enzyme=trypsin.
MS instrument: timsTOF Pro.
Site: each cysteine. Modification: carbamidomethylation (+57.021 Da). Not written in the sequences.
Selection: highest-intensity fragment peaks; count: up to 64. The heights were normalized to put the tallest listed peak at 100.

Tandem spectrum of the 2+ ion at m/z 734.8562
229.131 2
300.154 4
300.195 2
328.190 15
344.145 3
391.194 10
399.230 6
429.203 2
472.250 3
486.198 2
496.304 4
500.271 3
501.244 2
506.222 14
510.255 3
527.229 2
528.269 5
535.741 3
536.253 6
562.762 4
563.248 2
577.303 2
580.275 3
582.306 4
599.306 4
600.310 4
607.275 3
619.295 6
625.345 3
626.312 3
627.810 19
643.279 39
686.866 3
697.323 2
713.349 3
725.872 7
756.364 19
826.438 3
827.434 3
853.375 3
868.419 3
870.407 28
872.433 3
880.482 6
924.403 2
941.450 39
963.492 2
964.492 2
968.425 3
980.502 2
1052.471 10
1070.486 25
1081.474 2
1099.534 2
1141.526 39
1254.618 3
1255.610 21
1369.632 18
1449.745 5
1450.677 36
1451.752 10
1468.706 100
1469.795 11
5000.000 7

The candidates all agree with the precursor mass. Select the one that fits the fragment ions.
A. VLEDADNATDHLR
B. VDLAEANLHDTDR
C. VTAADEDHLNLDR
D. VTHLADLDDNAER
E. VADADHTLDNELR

B

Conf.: near certain, 99%
Identified fragments:
391.194,y3 +TDR
506.222,y4 +D
643.279,y5 +H
756.364,y6 +L
870.407,y7 +N
941.450,y8 +A
1070.486,y9 +E
535.741,y9^2+
1141.526,y10 +A
1254.618,y11 +L
627.810,y11^2+
1369.632,y12 +D
328.190,b3 +VDL
399.230,b4 +A
528.269,b5 +E
599.306,b6 +A
713.349,b7 +N
826.438,b8 +L
963.492,b9 +H
853.375,y7-NH3
1052.471,y9-H2O
527.229,y9-NH3^2+
562.762,y10-NH3^2+
619.295,y11-NH3^2+
510.255,b5-H2O
300.195,a3
500.271,a5
1468.706,precursor
300.154,int. DLA
827.434,b8 isotope
964.492,b9 isotope